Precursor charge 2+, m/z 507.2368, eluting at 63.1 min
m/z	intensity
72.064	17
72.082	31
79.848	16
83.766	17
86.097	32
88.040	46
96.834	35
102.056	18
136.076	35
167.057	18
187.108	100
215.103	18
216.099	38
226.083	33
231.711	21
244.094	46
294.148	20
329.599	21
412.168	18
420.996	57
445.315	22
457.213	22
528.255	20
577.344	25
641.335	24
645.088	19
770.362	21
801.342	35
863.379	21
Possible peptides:
1) NEELAYM(ox)K, 99%
Monoisotopic mass: 1012.4535 Da
Share of listed intensity explained: 37%
Cleavages seen: 5 of 7
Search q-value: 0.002
Precursor neutral mass: 1012.459 Da
What each peak is: {"244.094": "b(2)", "216.099": "a(2)", "136.076": "Y immonium", "226.083": "b(2)-H2O", "86.097": "L/I immonium", "641.335": "y(5)", "457.213": "y(3)", "770.362": "y(6)", "294.148": "y(2)", "528.255": "y(4)", "102.056": "E immonium"}

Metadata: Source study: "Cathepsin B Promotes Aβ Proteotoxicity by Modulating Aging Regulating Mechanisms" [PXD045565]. Derived from Caenorhabditis elegans. Experimental condition: material: whole worm protein extract; extract: anti-Cy5 immunoprecipitation of probe-labelled proteins, gel band 20-70 kDa. The proteins underwent trypsin digestion. Fragment spectra were generated by HCD and measured on Q Exactive.